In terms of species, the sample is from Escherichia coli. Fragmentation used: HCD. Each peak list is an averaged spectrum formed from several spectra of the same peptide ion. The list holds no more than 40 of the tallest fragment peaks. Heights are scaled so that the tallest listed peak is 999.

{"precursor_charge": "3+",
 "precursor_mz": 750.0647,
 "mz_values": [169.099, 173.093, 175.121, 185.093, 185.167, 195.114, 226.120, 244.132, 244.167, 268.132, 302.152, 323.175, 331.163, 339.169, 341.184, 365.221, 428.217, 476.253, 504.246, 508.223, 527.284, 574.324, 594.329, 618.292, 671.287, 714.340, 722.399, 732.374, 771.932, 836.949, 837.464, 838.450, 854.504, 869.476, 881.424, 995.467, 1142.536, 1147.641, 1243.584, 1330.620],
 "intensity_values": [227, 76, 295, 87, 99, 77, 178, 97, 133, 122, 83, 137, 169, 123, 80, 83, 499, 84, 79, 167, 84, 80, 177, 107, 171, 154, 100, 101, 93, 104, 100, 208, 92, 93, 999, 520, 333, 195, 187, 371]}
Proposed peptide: AVIAGLPKAPSTFNPLYSMDR
Match confidence: 90%
Intensity explained: 49% | Taxon: Escherichia coli | Residues the ladder does not order: A1-A9, P15-L16, S18-D20
Identified fragments: 175.121 -> y1; 508.223 -> y4; 671.287 -> y5; 881.424 -> y7; 995.467 -> y8; 1142.536 -> y9; 1243.584 -> y10; 1330.620 -> y11; 714.340 -> y12^2; 169.099 -> internal AP; 185.093 -> internal PS